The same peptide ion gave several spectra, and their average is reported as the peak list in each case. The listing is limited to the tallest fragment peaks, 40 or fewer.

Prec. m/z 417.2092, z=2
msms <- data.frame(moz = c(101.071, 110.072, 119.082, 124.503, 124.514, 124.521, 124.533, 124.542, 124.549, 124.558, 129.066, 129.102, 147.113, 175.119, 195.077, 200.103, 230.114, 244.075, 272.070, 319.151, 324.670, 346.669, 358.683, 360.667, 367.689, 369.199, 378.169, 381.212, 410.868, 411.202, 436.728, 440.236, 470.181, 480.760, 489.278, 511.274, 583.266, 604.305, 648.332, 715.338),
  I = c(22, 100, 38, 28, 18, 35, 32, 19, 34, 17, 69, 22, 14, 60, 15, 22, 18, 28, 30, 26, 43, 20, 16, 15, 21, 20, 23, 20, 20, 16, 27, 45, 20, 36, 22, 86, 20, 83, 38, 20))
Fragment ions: 604.305 -> y5, 175.119 -> y1, 489.278 -> y4, 101.071 -> imm. Q, 715.338 -> y6-NH3, 230.114 -> b2
Peptide: TQDSNIR
Posterior probability: 98%
Competing matches: none
Modified residues: none; Chemical formula: C32H56N12O14; Calculated mass: 832.4039 Da; Bonds covered: 3 of 6; Organism: Escherichia coli

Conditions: Sample organism: Escherichia coli. The spectra were recorded with HCD fragmentation.